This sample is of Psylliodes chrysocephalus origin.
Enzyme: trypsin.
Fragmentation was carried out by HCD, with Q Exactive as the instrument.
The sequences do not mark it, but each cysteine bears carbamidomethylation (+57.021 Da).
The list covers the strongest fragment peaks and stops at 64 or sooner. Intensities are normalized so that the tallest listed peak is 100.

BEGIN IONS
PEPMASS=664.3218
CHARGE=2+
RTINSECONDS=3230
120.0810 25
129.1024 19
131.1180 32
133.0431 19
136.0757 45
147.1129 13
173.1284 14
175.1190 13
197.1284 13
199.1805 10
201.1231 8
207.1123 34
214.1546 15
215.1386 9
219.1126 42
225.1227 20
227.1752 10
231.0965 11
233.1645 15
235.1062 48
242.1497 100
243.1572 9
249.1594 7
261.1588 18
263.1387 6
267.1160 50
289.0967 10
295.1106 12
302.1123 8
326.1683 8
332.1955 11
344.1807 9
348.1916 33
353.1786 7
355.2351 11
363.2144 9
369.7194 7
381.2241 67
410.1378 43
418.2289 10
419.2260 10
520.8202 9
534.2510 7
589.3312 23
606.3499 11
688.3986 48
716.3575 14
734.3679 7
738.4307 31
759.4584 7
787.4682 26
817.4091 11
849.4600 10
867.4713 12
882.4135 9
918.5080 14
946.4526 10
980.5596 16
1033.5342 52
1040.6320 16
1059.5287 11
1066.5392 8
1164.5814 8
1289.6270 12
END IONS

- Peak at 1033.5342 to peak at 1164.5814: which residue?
  The residue mass of methionine (M) is 131.0405, which matches the gap of 131.0472.

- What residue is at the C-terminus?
  Arginine (R)

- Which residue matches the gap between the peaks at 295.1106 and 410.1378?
  Difference 115.0272, in line with aspartate (D) (residue mass 115.0269).

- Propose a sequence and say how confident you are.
  YMDMVVTEALR (99%)

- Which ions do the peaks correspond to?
    175.1190 y1
  589.3312 y5
  688.3986 y6
  787.4682 y7
  918.5080 y8
  1033.5342 y9
  1164.5814 y10
  295.1106 b2
  410.1378 b3
  267.1160 a2
  136.0757 imm. Y
Further peaks fit a co-eluting peptide: SFIIEPFIPHK [z=2] - y1 147.1129, b2 235.1062, b3 348.1916, y3 381.2241, y6 738.4307, y7 867.4713, y8 980.5596